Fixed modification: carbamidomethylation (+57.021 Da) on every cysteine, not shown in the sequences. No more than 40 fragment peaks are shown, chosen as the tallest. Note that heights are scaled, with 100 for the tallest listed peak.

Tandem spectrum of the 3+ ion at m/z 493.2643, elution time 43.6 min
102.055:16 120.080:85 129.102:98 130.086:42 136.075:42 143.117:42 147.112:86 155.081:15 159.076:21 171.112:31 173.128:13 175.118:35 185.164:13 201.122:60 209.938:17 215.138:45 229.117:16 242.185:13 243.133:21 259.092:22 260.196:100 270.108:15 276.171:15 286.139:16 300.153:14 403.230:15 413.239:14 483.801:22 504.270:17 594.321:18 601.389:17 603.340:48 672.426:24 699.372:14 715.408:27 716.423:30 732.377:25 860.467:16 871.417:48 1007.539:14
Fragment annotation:
m/z 260.196: y2
m/z 129.102: y1-H2O
m/z 147.112: y1
m/z 120.080: immonium F
m/z 201.122: EV-CO internal
m/z 603.340: y5
m/z 215.138: a2
m/z 130.086: y1-NH3
m/z 732.377: y6
m/z 259.092: EE internal
m/z 243.133: b2
m/z 504.270: y4
m/z 229.117: EV internal
m/z 860.467: y7
m/z 102.055: immonium E
m/z 276.171: FK internal
m/z 1007.539: y8
m/z 242.185: y2-H2O
Leading candidate: IEEVFKEVQ[Deamidated]N[Deamidated]LK
Estimated confidence: almost certain, 98%
Other candidates: n/a
Modifications: deamidation on Q9 and deamidation on N10; Elemental formula: C67H108N14O23; Calculated monoisotopic mass: 1476.7712 Da; Precursor mass error: -0.1 ppm; Matched intensity: 60%; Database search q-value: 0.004; Protein: Fibroleukin (FGL2, Q14314); Species: Homo sapiens; Measured neutral mass: 1476.771 Da; Stretches of unproven order: I1-E2, E3-V4, Q9-N10

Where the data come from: Derived from Homo sapiens. Palaeoproteomic analysis of archaeological human dental calculus from a long-used mountain cemetery, spanning about 3000 BCE to 1400 CE. It traces dairy consumption, including the milk species, over time alongside isotope evidence for millet consumption. Each run is calculus from one individual, with one individual injected twice. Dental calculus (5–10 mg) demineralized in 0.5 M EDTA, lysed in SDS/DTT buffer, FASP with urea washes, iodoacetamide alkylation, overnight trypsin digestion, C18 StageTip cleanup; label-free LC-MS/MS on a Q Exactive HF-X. Enzymatic digestion was performed using trypsin.